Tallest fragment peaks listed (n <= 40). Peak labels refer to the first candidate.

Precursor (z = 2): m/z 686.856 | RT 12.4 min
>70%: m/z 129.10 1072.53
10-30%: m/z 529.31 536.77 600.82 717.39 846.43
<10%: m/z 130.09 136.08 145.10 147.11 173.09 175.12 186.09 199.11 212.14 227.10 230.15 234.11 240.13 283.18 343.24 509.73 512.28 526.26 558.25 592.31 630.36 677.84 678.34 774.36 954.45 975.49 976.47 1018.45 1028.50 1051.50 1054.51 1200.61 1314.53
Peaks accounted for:
  145.10 a_2
  173.09 b_2
  175.12 y_1
  199.11 int. TP
  212.14 int. TK-H2O
  227.10 int. PE
  230.15 int. TK
  283.18 b_3-H2O
  512.28 y_5-NH3
  529.31 y_5
  536.77 y_10 2+
  592.31 y_11-NH3 2+
  600.82 y_11 2+
  630.36 y_6
  717.39 y_7
  846.43 y_8
  975.49 y_9
  1054.51 y_10-H2O
  1072.53 y_10
Candidate sequences:
- ATKPEESTPGSLR	very strong, 99%
Modified residues: none
Monoisotopic mass: 1371.6994 Da
Cleavages seen: 8 of 12
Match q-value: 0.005
Observed mass: 1371.697 Da
Peptide ends: one end was not made by the enzyme

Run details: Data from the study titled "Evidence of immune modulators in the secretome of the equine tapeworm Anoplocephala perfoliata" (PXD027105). Adult equine tapeworms were maintained in vitro and their secretome was fractionated by size exclusion chromatography into extracellular vesicles (EVs) and EV-depleted excretory-secretory products (ESP). Proteomics profiled whole EVs, trypsin-shaved EV surface proteins and EV-depleted ESP to identify putative immune modulators, searched against a new de novo transcriptome. Recorded for this sample: organism: Anoplocephala perfoliata; material: excretory-secretory products (culture supernatant of adult worms); medium: supplemented DMEM; time: 5 h in vitro maintenance. Proteins were subjected to digestion with trypsin. The spectra were recorded on Q Exactive HF.